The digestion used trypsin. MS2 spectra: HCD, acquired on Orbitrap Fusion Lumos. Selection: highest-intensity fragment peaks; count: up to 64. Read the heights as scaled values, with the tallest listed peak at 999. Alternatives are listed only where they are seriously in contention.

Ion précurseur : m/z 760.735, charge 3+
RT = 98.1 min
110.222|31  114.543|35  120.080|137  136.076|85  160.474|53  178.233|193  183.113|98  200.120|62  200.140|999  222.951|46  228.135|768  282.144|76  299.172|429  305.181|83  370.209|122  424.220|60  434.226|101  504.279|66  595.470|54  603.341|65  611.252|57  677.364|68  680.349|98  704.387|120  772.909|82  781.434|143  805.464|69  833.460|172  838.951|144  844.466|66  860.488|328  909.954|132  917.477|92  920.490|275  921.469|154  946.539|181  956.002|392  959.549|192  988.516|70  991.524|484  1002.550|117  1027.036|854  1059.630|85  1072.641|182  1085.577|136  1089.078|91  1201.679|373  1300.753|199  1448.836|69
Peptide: NLAAAYDNFVELVANLKEGTK
Match confidence: secure, 99%
PTMs: none
Molecular formula: C102H162N26O33
Monoisotopic mass: 2279.1798 Da
Bonds covered: 13 of 20
Precursor neutral mass: 2279.183 Da
Residues the ladder does not order: N1-L2, N8-F9, A14-K17, G19-K21
What each peak is: y3 = 305.181; y4 = 434.226; y8 = 860.488; y9 = 959.549; y10 = 1072.641; y11 = 1201.679; y12 = 1300.753; y14 2+ = 781.434; y15 2+ = 838.951; y16 2+ = 920.490; y17 2+ = 956.002; y18 2+ = 991.524; y19 2+ = 1027.036; b2 = 228.135; b3 = 299.172; b4 = 370.209; b18 2+ = 988.516; b3-NH3 = 282.144; b5-NH3 = 424.220; a2 = 200.140; Imm-F = 120.080; Imm-Y = 136.076